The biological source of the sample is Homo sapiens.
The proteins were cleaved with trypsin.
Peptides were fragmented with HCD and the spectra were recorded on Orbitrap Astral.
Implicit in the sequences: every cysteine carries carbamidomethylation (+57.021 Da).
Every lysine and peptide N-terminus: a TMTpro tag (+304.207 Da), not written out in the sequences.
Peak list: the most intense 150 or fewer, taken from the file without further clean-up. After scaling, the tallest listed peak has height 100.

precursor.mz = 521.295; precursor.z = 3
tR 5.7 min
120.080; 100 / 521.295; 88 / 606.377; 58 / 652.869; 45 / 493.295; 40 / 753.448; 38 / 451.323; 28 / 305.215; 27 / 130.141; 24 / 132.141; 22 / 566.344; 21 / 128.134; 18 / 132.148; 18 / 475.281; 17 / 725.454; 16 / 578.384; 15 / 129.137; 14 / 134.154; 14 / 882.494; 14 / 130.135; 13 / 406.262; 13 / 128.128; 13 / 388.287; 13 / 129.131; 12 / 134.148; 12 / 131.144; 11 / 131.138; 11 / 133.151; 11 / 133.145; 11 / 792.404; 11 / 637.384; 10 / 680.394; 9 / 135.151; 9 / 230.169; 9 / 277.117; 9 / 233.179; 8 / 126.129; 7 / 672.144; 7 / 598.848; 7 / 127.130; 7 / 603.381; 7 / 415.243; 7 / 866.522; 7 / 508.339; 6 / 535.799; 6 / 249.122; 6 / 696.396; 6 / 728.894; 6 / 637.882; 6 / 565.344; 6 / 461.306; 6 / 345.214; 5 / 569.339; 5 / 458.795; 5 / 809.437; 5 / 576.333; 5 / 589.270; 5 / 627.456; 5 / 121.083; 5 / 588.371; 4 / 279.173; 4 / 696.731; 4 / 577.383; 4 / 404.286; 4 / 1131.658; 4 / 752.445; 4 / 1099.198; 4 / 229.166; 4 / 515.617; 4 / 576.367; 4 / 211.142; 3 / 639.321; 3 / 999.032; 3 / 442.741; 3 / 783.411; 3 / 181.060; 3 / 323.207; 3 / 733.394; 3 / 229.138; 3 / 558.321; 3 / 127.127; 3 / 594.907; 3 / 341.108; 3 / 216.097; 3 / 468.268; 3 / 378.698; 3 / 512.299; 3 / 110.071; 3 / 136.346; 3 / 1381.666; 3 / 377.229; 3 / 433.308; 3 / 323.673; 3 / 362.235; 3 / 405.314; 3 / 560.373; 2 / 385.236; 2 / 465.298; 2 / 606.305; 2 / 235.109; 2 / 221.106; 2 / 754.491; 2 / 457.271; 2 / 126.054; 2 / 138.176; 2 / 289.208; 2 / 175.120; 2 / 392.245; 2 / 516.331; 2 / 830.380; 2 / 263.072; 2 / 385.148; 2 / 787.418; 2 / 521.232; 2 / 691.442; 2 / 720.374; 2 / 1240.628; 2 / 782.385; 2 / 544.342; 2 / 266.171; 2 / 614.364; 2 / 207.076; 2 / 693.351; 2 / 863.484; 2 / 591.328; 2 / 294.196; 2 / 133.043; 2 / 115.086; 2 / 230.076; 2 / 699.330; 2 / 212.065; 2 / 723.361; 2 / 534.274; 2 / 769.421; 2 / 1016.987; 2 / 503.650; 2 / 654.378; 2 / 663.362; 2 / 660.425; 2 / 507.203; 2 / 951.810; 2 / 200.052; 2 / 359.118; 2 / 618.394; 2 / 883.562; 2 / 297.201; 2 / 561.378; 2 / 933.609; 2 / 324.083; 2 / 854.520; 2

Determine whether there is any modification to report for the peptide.
No, none.

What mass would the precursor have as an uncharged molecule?
1560.863 Da, obtained as 3 × (m/z − 1.00728).

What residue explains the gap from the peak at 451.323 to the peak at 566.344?
The spacing of 115.021 matches aspartate (D), whose residue mass is 115.027.

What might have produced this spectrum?
TSLFENDK 0.99

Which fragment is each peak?
y1: 451.323
y2: 566.344
y3: 680.394
y4: 809.437
b1: 406.262
b2: 493.295
b3: 606.377
b4: 753.448
b5: 882.494
y1-H2O: 433.308
y3-NH3: 663.362
y4-NH3: 792.404
b2-H2O: 475.281
b3-H2O: 588.371
a2: 465.298
a3: 578.384
a4: 725.454
precursor-NH3^3+: 515.617
precursor^3+: 521.295
int. ND: 230.076
int. FE-CO: 249.122
int. FE: 277.117
int. END-H2O: 341.108
int. END: 359.118
imm(F): 120.080
tag ion: 305.215
reporter ion: 126.129
reporter ion: 127.127
reporter ion: 127.130
reporter ion: 128.128
reporter ion: 128.134
reporter ion: 129.131
reporter ion: 129.137
reporter ion: 130.135
reporter ion: 130.141
reporter ion: 131.138
reporter ion: 131.144
reporter ion: 132.141
reporter ion: 132.148
reporter ion: 133.145
reporter ion: 133.151
reporter ion: 134.148
reporter ion: 134.154
reporter ion: 135.151
imm(F) 13C: 121.083

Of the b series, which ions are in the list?
b1, b2, b3, b4 and b5.